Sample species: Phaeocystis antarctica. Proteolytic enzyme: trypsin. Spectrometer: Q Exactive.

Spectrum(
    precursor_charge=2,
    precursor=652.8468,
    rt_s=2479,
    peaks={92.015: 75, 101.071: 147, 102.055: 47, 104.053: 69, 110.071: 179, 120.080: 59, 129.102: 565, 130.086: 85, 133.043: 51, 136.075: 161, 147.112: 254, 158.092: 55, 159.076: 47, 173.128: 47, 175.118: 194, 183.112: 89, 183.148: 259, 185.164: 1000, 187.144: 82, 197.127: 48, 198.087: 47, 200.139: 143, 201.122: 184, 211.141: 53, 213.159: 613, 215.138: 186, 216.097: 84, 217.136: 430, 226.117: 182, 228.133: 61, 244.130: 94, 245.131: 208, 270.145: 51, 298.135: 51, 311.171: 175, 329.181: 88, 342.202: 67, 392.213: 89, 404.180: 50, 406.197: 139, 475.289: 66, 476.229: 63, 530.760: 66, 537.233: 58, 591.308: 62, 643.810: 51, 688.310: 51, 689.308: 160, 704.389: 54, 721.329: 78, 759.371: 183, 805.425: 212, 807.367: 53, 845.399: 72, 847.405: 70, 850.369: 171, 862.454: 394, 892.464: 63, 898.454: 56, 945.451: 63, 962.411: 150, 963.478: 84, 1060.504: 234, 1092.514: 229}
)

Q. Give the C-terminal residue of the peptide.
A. Lysine, K.

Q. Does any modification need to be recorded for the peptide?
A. Yes, carbamidomethylation on C6.

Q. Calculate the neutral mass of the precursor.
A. 1303.679 Da; that is (m/z − 1.00728) times 2.

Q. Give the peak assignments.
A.
y1	147.11
y5	475.29
y8	805.43
y9	892.46
y10	963.48
y11	1092.51
b2	213.16
b3	342.20
b7	759.37
y1-H2O	129.10
y1-NH3	130.09
a2	185.16
internal GTG-H2O	198.09
internal GTG	216.10
internal VAG	228.13
internal VAGT	329.18
imm(E)	102.06
imm(C(cam))	133.04

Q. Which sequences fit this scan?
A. VIEASC(cam)VAGTGLK
Est. probability: 0.99